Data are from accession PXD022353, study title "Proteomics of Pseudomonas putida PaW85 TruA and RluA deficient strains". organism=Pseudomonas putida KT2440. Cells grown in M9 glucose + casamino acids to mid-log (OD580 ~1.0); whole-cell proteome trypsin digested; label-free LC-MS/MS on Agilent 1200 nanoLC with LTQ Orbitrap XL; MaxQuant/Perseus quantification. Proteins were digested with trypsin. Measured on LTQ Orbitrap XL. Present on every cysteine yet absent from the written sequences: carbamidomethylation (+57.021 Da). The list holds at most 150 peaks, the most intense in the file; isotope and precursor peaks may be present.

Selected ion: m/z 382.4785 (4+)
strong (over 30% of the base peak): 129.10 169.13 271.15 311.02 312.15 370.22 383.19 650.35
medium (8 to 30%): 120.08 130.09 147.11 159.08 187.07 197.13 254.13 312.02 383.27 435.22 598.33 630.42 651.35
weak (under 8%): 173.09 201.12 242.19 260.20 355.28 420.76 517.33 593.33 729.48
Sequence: NRVLDAEVLELKK
Assignment confidence: secure
Modifications: none | Monoisotopic mass: 1525.8828 Da | Precursor error: +1.4 ppm | Explained intensity: 33% | Bond coverage: 7 of 12 | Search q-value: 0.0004 | From protein: Cell division protein FtsB (ftsB, Q88MF8) | Location: 53-65 | Species: Pseudomonas putida
Annotated peaks: 129.10 = y1-H2O; 130.09 = y1-NH3; 147.11 = y1; 254.13 = b2-NH3; 271.15 = b2; 370.22 = b3; 420.76 = y7-H2O^2; 517.33 = y4; 598.33 = b5; 630.42 = y5; 729.48 = y6